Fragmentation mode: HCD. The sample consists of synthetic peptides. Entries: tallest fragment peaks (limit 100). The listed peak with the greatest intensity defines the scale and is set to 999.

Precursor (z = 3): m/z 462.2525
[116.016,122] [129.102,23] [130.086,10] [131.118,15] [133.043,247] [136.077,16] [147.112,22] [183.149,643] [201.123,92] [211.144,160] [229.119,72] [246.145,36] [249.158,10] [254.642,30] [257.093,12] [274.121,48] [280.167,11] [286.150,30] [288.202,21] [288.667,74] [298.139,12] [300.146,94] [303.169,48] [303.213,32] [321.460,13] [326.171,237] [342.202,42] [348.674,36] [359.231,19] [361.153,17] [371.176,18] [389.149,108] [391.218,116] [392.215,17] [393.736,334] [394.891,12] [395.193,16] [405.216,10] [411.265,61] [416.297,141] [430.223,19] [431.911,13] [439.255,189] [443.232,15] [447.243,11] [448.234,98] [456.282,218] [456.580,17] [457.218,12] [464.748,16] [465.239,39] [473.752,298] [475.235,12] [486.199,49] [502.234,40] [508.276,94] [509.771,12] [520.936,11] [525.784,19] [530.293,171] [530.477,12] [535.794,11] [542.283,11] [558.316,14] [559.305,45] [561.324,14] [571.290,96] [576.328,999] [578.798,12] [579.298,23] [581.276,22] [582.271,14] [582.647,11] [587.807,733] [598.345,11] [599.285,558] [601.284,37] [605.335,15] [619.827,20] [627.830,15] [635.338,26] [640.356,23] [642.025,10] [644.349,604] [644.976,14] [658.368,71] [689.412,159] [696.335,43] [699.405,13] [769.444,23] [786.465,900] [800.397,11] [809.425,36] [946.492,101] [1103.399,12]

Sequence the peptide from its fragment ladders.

Neutral precursor mass: 1383.736 Da, from m/z 462.2525 at charge 3+.

In the y series, reading runs from the C-terminus and begins at water plus a proton (19.018):
y1 147.112: +128.094 = K
y2 303.213: +156.101 = R
y3 416.297: +113.084 = L/I
y4 576.328: +160.031 = C(+57.02)
y5 689.412: +113.084 = L/I
y6 786.465: +97.053 = P
y7 946.492: +160.027 = C(+57.02)
Final y -> MH+: 438.25 = an open gap

We read the b series from the N-terminus, starting from a proton (1.007):
b2 211.144: +210.137 = possibly L/I + P
b3 326.171: +115.027 = D
b4 439.255: +113.084 = L/I
b5 599.285: +160.030 = C(+57.02)
b6 696.335: +97.050 = P
b7 809.425: +113.090 = L/I

What the steps support is <210.137>DLC[Carbamidomethyl]PLC[Carbamidomethyl]LRK; they leave the rest open. Read L as L or I.

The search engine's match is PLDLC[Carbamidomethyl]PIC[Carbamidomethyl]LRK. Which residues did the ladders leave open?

The gap of 210.137 is PL, calculated 210.137.
Peptide mass: 1383.737 Da (calculated).

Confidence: 99%
Peak identities:
129.102 → y_1-H2O
130.086 → y_1-NH3
133.043 → C(cam) immonium
147.112 → y_1
183.149 → a_2
201.123 → LD-CO internal
211.144 → b_2
229.119 → LD internal
274.121 → LC[Carbamidomethyl] internal
288.667 → y_4(2+)
303.213 → y_2
326.171 → b_3
342.202 → LDL internal
371.176 → LC[Carbamidomethyl]P internal
389.149 → DLC[Carbamidomethyl] internal
393.736 → y_6(2+)
416.297 → y_3
430.223 → C[Carbamidomethyl]LR internal
439.255 → b_4
456.580 → p-NH3(3+)
465.239 → y_7-NH3(2+)
473.752 → y_7(2+)
486.199 → DLC[Carbamidomethyl]P internal
502.234 → LDLC[Carbamidomethyl] internal
530.293 → y_8(2+)
558.316 → y_4-H2O
559.305 → y_4-NH3
571.290 → a_5
576.328 → y_4
578.798 → y_9-H2O(2+)
579.298 → y_9-NH3(2+)
581.276 → b_5-H2O
587.807 → y_9(2+)
599.285 → b_5
619.827 → b_10(2+)
635.338 → y_10-H2O(2+)
640.356 → PIC[Carbamidomethyl]LR internal
644.349 → y_10(2+)
689.412 → y_5
696.335 → b_6
769.444 → y_6-NH3
786.465 → y_6
809.425 → b_7
946.492 → y_7